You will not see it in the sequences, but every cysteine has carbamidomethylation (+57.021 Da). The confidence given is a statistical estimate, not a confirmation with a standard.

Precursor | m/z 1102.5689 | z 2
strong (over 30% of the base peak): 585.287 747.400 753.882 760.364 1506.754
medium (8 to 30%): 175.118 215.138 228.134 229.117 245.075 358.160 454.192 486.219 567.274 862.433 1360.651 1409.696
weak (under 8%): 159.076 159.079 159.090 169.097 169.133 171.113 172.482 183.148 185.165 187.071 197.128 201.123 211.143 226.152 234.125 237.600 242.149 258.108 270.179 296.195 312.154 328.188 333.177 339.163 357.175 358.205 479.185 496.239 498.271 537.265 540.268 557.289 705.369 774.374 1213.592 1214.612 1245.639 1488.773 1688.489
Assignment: EDLVGAIPPVGFFDPLGFADK, probability 0.99
Modifications: none | Calculated monoisotopic mass: 2203.1201 Da | Matched intensity: 63% | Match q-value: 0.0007 | Source protein: Uncharacterized protein (PTTT1_LOCUS39300, A0A8J9SEX7) | Protein positions: 2-22 | Taxon: Phaeodactylum tricornutum | Precursor neutral mass: 2203.123 Da | Order taken from the database: E1-D2, V4-A6, P9-V10, G11-F13, P15-L16, G17-F18, A19-K21
Fragment matches:
| m/z | ion |
|---|---|
| 333.18 | y3 |
| 537.27 | y5 |
| 747.40 | y7 |
| 862.43 | y8 |
| 1213.59 | y11 |
| 1409.70 | y13 |
| 1506.75 | y14 |
| 753.88 | y14 2+ |
| 245.08 | b2 |
| 358.16 | b3 |
| 585.29 | b6 |
| 496.24 | b5-H2O |
| 567.27 | b6-H2O |
| 557.29 | a6 |
| 159.08 | int(AD-CO) |
| 169.13 | int(PV-CO) |
| 171.11 | int(LG) |
| 183.15 | int(IP-CO) |
| 187.07 | int(AD) |
| 197.13 | int(PV) |
| 201.12 | int(DL-CO) |
| 211.14 | int(IP) |
| 228.13 | int(VGA) |
| 229.12 | int(DL) |
| 242.15 | int(GAI) |
| 270.18 | int(LVG) |
| 328.19 | int(DLV) |
| 498.27 | int(PPVGF) |

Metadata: Species of origin: Phaeodactylum tricornutum. Conditions of this sample: material: cells. Enzymatic digestion was performed using trypsin. Instrument | Q Exactive Plus.